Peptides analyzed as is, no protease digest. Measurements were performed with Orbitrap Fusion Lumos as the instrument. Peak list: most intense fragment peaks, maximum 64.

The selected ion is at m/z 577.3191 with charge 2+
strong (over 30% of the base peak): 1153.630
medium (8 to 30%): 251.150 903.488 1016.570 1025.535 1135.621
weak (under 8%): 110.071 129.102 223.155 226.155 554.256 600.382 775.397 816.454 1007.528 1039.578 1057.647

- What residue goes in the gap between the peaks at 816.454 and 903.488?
  The two peaks differ by 87.034; this matches serine (S), residue mass 87.032.

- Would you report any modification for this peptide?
  None to report.

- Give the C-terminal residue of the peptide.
  Lysine, symbol K.

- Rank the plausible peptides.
  HLSSEPLSRK [confident]

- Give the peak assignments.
  1153.63 -> precursor; 903.49 -> y8; 1016.57 -> y9; 251.15 -> b2; 129.10 -> y1-H2O; 223.16 -> a2; 600.38 -> y5; 110.07 -> imm. H; 816.45 -> y7; 1007.53 -> b9; 554.26 -> b5

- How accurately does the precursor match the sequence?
  Computed m/z 577.3198, giving -1.3 ppm error.

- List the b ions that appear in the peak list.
  b2, b5 and b9.

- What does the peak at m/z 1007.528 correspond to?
  For m/z 1007.528, the assignment is b9: the first 9 residues (HLSSEPLSR), charge 1+.